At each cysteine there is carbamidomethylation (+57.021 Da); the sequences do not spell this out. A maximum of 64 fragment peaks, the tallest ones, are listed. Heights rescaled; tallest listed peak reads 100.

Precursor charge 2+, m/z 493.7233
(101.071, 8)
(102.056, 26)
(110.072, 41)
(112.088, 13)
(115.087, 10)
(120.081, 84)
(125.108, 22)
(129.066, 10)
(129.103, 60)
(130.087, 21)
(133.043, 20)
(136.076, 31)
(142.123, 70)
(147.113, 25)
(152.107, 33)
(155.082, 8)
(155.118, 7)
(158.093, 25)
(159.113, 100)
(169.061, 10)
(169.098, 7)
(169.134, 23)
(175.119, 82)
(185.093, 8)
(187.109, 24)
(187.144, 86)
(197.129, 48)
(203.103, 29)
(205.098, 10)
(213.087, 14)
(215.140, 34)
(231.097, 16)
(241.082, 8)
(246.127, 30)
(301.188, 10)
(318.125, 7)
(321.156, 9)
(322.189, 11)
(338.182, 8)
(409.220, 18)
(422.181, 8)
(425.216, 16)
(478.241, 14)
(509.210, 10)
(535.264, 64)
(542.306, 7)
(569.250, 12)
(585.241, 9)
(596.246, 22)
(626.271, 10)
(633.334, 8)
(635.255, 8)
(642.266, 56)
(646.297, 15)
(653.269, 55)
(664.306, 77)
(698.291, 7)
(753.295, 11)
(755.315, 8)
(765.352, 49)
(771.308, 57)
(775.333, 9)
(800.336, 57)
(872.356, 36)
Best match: SVFGSSSCR
Match confidence: near certain, 99%
Elemental formula: C39H63N13O15S
Calculated monoisotopic mass: 985.4287 Da
Mass error: +3.4 ppm
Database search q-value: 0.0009
Protein: Spermine/spermidine synthase (NCU04698, Q7S5X0)
Species: Neurospora crassa
Assigned peaks: 175.119 [y1], 422.181 [y3], 509.210 [y4], 596.246 [y5], 653.269 [y6], 800.336 [y7], 187.109 [b2], 158.093 [y1-17], 318.125 [y2-17], 635.255 [y6-18], 169.098 [b2-18], 159.113 [a2], 112.088 [immonium R-17], 120.081 [immonium F], 133.043 [immonium C(cam)]

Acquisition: The sample was prepared from Neurospora crassa. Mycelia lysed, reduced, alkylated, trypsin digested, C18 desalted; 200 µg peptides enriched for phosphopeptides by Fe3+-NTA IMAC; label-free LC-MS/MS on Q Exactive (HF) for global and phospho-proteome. Conditions of this sample: strain: FGSC 2489; genotype: wild type; medium: Vogel's salts, pre-grown on 2% sucrose; treatment: D-galacturonic acid + L-rhamnose; dose: 1 mM each; time: 2 minute. Digestion: trypsin.